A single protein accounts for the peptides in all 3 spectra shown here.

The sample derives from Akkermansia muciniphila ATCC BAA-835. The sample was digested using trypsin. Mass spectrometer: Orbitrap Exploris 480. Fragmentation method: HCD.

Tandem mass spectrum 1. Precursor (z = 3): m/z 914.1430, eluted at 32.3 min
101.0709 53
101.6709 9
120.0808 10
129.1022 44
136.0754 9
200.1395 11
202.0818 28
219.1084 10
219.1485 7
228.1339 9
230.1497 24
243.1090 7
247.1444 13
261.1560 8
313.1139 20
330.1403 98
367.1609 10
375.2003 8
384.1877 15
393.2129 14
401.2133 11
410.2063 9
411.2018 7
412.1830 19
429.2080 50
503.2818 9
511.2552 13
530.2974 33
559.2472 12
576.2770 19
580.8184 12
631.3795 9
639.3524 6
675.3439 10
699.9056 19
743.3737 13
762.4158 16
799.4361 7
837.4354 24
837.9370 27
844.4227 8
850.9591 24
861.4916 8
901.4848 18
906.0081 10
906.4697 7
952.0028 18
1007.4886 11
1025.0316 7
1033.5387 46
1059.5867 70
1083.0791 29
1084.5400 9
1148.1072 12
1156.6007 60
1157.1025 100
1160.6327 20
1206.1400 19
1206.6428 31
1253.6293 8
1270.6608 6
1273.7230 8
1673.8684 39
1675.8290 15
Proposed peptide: SNQVFVYTKPGMDITPTVMKELNK (confidence 99%)
Fragment matches:
101.0709	imm(Q)
120.0808	imm(F)
129.1022	y1-H2O
136.0754	imm(Y)
200.1395	int. QV-CO
202.0818	b2
219.1485	int. VF-CO
228.1339	int. QV
230.1497	int. TK
243.1090	int. NQ
247.1444	int. VF
261.1560	y2
313.1139	b3-NH3
330.1403	b3
375.2003	int. QVF
393.2129	int. YTK
401.2133	a4
410.2063	int. FVY
411.2018	b4-H2O
412.1830	b4-NH3
429.2080	b4
503.2818	y4
511.2552	int. FVYT
530.2974	y9++
559.2472	b5-NH3
576.2770	b5
580.8184	y10++
631.3795	y5
675.3439	b6
762.4158	y6
837.4354	y15++
837.9370	y15++ 13C
861.4916	y7
901.4848	y16++
952.0028	y17++
1025.0316	y18-NH3++
1033.5387	y18++
1059.5867	y9
1083.0791	y19++
1148.1072	y20-NH3++
1156.6007	y20++
1157.1025	y20++ 13C
1160.6327	y10
1206.1400	y21++
1206.6428	y21++ 13C
1273.7230	y11
1673.8684	y15

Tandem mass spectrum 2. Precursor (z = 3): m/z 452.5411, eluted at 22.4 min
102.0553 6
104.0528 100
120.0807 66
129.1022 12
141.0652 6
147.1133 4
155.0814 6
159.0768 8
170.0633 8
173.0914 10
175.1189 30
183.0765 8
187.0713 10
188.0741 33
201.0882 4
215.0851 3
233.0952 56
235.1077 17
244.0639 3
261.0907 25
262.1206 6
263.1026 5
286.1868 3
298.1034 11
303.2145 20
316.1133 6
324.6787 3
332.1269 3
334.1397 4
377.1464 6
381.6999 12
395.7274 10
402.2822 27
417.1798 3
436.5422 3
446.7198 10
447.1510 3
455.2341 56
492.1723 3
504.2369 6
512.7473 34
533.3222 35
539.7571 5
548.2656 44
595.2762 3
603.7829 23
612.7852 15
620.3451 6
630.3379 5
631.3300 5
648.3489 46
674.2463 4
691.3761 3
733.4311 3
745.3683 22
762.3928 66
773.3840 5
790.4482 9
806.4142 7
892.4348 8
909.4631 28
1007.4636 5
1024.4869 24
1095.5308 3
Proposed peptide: MEADFNDMVKR (confidence 99%)
Fragment matches:
102.0553	imm(E)
104.0528	imm(M)
120.0807	imm(F)
159.0768	int. AD-CO
173.0914	int. EA-CO
175.1189	y1
183.0765	int. EA-H2O
187.0713	int. AD
201.0882	int. EA
233.0952	a2
235.1077	int. DF-CO
261.0907	b2
262.1206	int. FN
263.1026	int. DF
286.1868	y2-NH3
298.1034	int. EAD-H2O
303.2145	y2
316.1133	int. EAD
324.6787	y5++
332.1269	b3
334.1397	int. ADF
377.1464	int. DFN
381.6999	y6++
402.2822	y3
446.7198	y7-NH3++
447.1510	b4
455.2341	y7++
492.1723	int. DFND
504.2369	y8-NH3++
512.7473	y8++
533.3222	y4
539.7571	y9-NH3++
548.2656	y9++
603.7829	y10-H2O++
612.7852	y10++
630.3379	y5-H2O
648.3489	y5
745.3683	y6-NH3
762.3928	y6
892.4348	y7-NH3
909.4631	y7
1007.4636	y8-NH3
1024.4869	y8
1095.5308	y9

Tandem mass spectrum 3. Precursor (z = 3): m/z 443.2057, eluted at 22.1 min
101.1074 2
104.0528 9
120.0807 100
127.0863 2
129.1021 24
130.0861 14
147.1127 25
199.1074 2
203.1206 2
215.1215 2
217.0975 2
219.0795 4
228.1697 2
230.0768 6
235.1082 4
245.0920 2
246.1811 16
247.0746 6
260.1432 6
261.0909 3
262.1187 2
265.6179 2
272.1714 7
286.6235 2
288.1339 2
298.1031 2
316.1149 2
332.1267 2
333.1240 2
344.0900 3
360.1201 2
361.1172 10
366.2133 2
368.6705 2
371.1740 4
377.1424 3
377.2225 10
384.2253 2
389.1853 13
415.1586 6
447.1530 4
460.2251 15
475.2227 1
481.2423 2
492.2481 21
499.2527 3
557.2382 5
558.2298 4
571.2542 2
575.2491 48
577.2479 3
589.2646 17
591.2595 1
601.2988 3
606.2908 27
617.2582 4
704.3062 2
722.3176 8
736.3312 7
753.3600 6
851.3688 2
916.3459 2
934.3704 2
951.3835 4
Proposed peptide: KMEADFNDMVK (confidence 99%)
Fragment matches:
101.1074	a1
104.0528	imm(M)
120.0807	imm(F)
129.1021	y1-H2O
130.0861	y1-NH3
147.1127	y1
219.0795	int. DM-CO
228.1697	y2-H2O
230.0768	int. ND
246.1811	y2
247.0746	int. DM
260.1432	b2
261.0909	int. ME
262.1187	int. FN
298.1031	int. EAD-H2O
316.1149	int. EAD
332.1267	int. MEA
361.1172	int. NDM
368.6705	y6-NH3++
371.1740	b3-H2O
377.1424	int. DFN
377.2225	y3
389.1853	b3
447.1530	int. MEAD
460.2251	b4
475.2227	y4-NH3
492.2481	y4
557.2382	b5-H2O
575.2491	b5
589.2646	y5-NH3
606.2908	y5
704.3062	b6-H2O
722.3176	b6
736.3312	y6-NH3
753.3600	y6
951.3835	b8

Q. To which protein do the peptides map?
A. Outer membrane chaperone Skp (OmpH) (Amuc_0405, B2UND1).

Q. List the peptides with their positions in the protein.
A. KMEADFNDMVK (68-78), MEADFNDMVKR (69-79), SNQVFVYTKPGMDITPTVMKELNK (163-186).

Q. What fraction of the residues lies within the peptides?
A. Residues covered: 36; residues in the protein: 211; coverage: 17%.